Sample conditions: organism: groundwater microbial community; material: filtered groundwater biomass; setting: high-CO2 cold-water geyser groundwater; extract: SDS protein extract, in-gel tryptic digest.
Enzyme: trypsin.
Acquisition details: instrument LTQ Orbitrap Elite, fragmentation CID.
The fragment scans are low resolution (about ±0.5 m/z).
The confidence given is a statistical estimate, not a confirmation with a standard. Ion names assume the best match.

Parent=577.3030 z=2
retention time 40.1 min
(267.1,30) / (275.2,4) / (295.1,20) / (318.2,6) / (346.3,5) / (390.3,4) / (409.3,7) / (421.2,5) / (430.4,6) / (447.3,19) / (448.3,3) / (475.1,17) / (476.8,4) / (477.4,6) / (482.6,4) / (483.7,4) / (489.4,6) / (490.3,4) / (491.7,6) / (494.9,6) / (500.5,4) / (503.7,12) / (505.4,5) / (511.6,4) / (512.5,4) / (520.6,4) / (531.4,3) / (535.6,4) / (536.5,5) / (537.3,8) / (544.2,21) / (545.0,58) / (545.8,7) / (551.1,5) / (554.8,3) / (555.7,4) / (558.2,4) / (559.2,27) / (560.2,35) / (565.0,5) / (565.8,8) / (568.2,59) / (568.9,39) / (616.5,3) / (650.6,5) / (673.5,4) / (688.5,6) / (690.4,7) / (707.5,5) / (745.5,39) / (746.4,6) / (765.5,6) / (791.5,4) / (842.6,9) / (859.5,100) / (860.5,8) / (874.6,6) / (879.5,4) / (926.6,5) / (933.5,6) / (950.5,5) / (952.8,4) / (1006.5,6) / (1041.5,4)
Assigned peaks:
* 275.2 = y3
* 346.3 = y4
* 447.3 = y5
* 560.2 = y6
* 688.5 = y7
* 745.5 = y8
* 859.5 = y9
* 1006.5 = y10
* 503.7 = y10^2+
* 295.1 = b2
* 409.3 = b3
* 707.5 = b6
* 879.5 = b8
* 950.5 = b9
* 842.6 = y9-17
* 690.4 = b6-17
* 933.5 = b9-17
* 267.1 = a2
* 568.2 = p-18^2+
* 746.4 = y8 iso1
* 860.5 = y9 iso1
Candidate: FFNGQITAAGK
Match confidence: 0.99
Runners-up: nothing close
Share of listed intensity explained: 53%; Bond coverage: 9 of 10; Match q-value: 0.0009; Order taken from the database: G10-K11